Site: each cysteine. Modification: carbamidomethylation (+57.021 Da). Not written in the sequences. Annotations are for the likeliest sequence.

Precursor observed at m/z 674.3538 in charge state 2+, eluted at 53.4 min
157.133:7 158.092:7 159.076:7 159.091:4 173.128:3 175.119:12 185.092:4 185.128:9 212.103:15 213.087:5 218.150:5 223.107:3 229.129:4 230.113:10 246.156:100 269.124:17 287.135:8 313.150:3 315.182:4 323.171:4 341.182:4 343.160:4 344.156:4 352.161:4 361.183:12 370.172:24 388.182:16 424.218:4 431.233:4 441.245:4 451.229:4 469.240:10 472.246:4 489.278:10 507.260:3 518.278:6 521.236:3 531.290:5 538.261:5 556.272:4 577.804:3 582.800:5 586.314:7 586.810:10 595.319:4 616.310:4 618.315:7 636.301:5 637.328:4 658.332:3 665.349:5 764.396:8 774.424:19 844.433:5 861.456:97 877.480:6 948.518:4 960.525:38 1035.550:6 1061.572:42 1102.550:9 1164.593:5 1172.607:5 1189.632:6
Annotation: 158.092 -> y1-NH3+, 159.076 -> b2+, 159.091 -> immonium W, 175.119 -> y1+, 212.103 -> internal-TQ-H2O, 229.129 -> y2-NH3+, 230.113 -> internal-TQ, 246.156 -> y2+, 269.124 -> b3-H2O+, 287.135 -> b3+, 315.182 -> internal-WK, 344.156 -> y3-NH3+, 361.183 -> y3+, 370.172 -> b4-H2O+, 388.182 -> b4+, 431.233 -> y7++, 469.240 -> b5-H2O+, 472.246 -> y4-NH3+, 489.278 -> y4+, 531.290 -> y9++, 556.272 -> b6-H2O+, 586.314 -> y10-H2O++, 586.810 -> y10-NH3++, 595.319 -> y10++, 637.328 -> y11-NH3++, 658.332 -> y5-NH3+, 665.349 -> prec-H2O++, 774.424 -> y6+, 844.433 -> y7-NH3+, 861.456 -> y7+, 960.525 -> y8+, 1061.572 -> y9+, 1102.550 -> b10+, 1172.607 -> y10-NH3+, 1189.632 -> y10+
Proposed peptide: GTQTVSVWKDAR - 99%
Modified residues: none
Elemental formula: C58H94N18O19
Theoretical neutral mass: 1346.6943 Da
Intensity explained: 80%
Bond coverage: 9 of 11
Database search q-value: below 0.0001
Taxon: Ruegeria pomeroyi
Measured neutral mass: 1346.693 Da
Order not shown by the fragments: G1-T2, V7-W8

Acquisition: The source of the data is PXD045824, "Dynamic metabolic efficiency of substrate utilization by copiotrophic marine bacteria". Species listed for the study: Alteromonas macleodii and Ruegeria pomeroyi DSS-3. Recorded for this sample: strain: DSS-3; material: cells; medium: glucose + acetate. Protease: trypsin. Instrument: Orbitrap Fusion.